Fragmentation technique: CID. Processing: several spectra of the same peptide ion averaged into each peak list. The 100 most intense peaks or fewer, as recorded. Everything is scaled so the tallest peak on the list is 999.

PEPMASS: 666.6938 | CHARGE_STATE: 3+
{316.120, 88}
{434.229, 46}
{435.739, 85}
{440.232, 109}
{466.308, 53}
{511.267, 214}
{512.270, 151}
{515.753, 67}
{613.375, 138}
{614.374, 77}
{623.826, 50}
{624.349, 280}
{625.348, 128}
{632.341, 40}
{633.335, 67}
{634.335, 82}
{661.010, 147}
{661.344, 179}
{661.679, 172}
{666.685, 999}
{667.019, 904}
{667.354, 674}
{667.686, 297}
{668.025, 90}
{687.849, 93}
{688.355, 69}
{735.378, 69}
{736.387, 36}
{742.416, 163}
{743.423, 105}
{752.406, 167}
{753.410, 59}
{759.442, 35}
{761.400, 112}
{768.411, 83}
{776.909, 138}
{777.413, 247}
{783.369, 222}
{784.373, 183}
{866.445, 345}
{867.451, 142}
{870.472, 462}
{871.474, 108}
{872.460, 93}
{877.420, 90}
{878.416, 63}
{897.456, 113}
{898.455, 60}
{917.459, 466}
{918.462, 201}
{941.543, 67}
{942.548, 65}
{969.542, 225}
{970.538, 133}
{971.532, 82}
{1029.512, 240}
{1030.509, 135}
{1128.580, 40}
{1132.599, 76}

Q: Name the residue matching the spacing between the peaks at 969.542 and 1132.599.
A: gap=163.057; residue=tyrosine (Y); residue mass=163.063

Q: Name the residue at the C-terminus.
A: The residue is arginine (R).

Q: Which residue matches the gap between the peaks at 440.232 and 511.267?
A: Observed difference: 71.035. Matching residue: alanine (A). Residue mass: 71.037.

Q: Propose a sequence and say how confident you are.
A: VRPIFEQVYNQLAHQR 99%

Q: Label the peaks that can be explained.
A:
666.685,parent^3
667.019,parent^3 isotope
667.354,parent^3 2nd isotope
870.472,b7
866.445,y7
667.686,parent^3 3rd isotope
624.349,y5
1029.512,y8
969.542,b8
511.267,y4
661.344,parent-NH3^3 isotope
661.679,parent-NH3^3 2nd isotope
752.406,y6
742.416,b6
512.270,y4 isotope
661.010,parent-NH3^3
867.451,y7 isotope
613.375,b5
1030.509,y8 isotope
970.538,b8 isotope
625.348,y5 isotope
440.232,y3
871.474,b7 isotope
743.423,b6 isotope
687.849,b11^2
435.739,b7^2
971.532,b8 2nd isotope
614.374,b5 isotope
1132.599,b9
735.378,y6-NH3
688.355,b11^2 isotope
941.543,a8
942.548,a8 isotope
753.410,y6 isotope
466.308,b4
623.826,b10^2
1128.580,y9
736.387,y6-NH3 isotope

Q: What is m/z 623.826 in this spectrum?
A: The signal at m/z 623.826 corresponds to b10^2, namely the first 10 residues (VRPIFEQVYN), charge 2+.

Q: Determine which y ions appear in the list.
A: y3, y4, y5, y6, y7, y8 and y9.